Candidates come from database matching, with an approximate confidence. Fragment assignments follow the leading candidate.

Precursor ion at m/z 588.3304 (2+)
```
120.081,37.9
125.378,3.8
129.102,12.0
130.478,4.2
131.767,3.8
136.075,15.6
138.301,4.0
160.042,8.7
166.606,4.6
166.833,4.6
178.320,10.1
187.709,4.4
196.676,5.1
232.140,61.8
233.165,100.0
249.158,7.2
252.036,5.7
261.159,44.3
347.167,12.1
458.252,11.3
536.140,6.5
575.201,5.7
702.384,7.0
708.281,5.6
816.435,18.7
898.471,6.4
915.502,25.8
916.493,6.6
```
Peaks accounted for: 120.081 immonium F, 232.140 y2, 233.165 a2, 261.159 b2, 347.167 y3, 458.252 y8^2, 702.384 y6, 816.435 y7, 898.471 y8-NH3, 915.502 y8
Rank 1: FIVNNLKDGR
Match probability: 99%
Theoretical neutral mass: 1174.6459 Da; Precursor mass error: +0.3 ppm; Order not shown by the fragments: F1-I2, N5-K7, G9-R10

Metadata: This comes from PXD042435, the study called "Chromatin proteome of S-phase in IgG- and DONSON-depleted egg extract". The sample is from Xenopus laevis. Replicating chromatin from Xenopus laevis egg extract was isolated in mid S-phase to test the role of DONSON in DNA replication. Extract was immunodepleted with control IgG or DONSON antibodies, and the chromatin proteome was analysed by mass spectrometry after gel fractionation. Sample details: material: egg extract replicating chromatin; fraction: band 08. Peptides were produced with trypsin as the protease. MS/MS acquired on Orbitrap Fusion Lumos.